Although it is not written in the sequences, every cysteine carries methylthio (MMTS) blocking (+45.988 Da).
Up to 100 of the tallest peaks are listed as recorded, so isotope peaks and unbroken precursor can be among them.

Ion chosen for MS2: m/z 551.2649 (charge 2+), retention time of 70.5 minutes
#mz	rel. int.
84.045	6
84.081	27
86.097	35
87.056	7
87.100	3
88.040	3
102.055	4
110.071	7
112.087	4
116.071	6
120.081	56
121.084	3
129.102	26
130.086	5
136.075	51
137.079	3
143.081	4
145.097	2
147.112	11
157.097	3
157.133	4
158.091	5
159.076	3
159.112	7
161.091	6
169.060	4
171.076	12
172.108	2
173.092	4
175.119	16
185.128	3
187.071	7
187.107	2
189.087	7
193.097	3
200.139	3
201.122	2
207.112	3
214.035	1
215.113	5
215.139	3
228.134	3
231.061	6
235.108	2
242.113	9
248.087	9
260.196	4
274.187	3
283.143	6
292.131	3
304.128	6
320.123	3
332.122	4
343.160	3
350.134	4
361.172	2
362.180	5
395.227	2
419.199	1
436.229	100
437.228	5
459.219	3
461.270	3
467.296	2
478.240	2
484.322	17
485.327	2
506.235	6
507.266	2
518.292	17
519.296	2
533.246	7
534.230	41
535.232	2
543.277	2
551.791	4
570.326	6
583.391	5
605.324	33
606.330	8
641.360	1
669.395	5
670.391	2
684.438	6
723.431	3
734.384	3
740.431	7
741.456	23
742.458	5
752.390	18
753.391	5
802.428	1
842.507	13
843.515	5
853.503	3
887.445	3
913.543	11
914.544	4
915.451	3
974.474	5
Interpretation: EGYFSGSNLK [99%]
Theoretical neutral mass: 1100.5138 Da; Error: +1.3 ppm; Backbone bonds with an ion: 7 of 9; From protein: Protein DOP1 (DOP1, Q03921); Position in protein: 1069-1078; Protein's organism: Saccharomyces cerevisiae; Stretches of unproven order: E1-G2, S7-N8
Fragment assignments:
immonium F 120.081
immonium Y 136.075
immonium L/I 86.097
y6+ 605.324
immonium K-NH3 84.081
y1-H2O+ 129.102
y7+ 752.390
y5+ 518.292
y1+ 147.112
y6+ isotope 606.330
immonium N 87.056
b2+ 187.071
immonium E-H2O 84.045
y1-NH3+ 130.086
y7+ isotope 753.391
y2+ 260.196
b2-H2O+ 169.060
b3-H2O+ 332.122
a1+ 102.055
b3+ 350.134
immonium F isotope 121.084
y7-H2O+ 734.384
immonium Y isotope 137.079
immonium L/I isotope 87.100
int FSG 292.131
a2+ 159.076
y4+ 461.270
y8+ 915.451
y5+ isotope 519.296

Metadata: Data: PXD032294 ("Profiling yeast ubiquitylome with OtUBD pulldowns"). Organism: Saccharomyces cerevisiae. Experimental condition: material: whole cell lysate, affinity pulldown eluate; medium: YPD; time: mid-exponential phase. Proteins were subjected to digestion with trypsin. Note that the instrument was Q Exactive.